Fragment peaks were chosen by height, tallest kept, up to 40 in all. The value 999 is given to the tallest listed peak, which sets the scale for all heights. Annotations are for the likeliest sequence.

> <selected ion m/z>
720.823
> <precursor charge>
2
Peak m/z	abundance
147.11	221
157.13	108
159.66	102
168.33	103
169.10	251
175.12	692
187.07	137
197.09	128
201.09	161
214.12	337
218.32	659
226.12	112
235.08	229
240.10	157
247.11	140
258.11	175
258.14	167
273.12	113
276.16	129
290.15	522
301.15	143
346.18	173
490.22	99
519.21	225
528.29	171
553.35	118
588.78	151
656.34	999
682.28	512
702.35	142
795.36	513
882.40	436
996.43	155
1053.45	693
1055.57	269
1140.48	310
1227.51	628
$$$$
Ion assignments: y1 175.12, b2-NH3 197.09, b2 214.12, y2-NH3 273.12, y2 290.15, b3 301.15, y8-NH3++ 490.22, y4 519.21, y5 682.28, y6 795.36, y7 882.40, y8 996.43, y9 1053.45, y10 1140.48, y11 1227.51
Peptide: VNSSGNSLYNDDR
Confidence: 99%
Modified residues: none | Chemical formula: C57H89N19O25 | Calculated monoisotopic mass: 1439.6277 Da | Matched intensity: 53% | Bonds covered: 10 of 12

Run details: The sample was sourced from Homo sapiens. Conditions of this sample: material: cells; extract: streptavidin pull-down of biotinylated proteins. Enzyme used for proteolysis: trypsin. Note that the instrument was Q Exactive HF. Processing: isotope clusters collapsed and converted to charge 1; other peaks left as measured.